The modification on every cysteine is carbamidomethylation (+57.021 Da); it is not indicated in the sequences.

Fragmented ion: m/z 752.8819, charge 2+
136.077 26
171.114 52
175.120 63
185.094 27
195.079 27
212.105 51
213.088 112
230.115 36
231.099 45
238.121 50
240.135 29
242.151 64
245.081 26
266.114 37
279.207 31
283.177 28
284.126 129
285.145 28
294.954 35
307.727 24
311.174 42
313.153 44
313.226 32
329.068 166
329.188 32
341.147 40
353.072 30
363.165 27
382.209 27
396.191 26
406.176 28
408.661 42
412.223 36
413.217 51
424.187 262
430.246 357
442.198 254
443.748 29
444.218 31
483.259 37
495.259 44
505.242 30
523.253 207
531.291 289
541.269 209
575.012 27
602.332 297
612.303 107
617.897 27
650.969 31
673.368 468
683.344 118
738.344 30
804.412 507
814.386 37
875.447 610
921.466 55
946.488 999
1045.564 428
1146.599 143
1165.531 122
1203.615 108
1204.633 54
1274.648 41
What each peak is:
- y_1, 175.12
- y_4, 430.25
- y_5, 531.29
- y_6, 602.33
- y_7, 673.37
- y_8, 804.41
- y_9, 875.45
- y_10, 946.49
- y_11, 1045.56
- y_12, 1146.60
- y_13, 1203.62
- y_14, 1274.65
- b_2, 231.10
- y_4-NH3, 413.22
- b_2-H2O, 213.09
- b_3-H2O, 284.13
- b_4-H2O, 341.15
- b_5-H2O, 442.20
- b_6-H2O, 541.27
- b_7-H2O, 612.30
- b_8-H2O, 683.34
- b_9-H2O, 814.39
- int. VA, 171.11
- int. PS, 185.09
- int. TAG-H2O, 212.11
- int. TAG, 230.12
- int. VAA, 242.15
Sequence: ETAGTVAAMAATPSAR (confidence 0.99)
Mods: none; Explained intensity: 75%; Bond coverage: 12 of 15; Protein match: Pseudouridylate synthase TRUB1 (TRUB1, Q8WWH5); Position in protein: 23-38; Measured neutral mass: 1503.749 Da; Residues whose order the peaks leave open: E1-T2, P13-A15

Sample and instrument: The sample material stems from Homo sapiens. Fragmentation was carried out by HCD.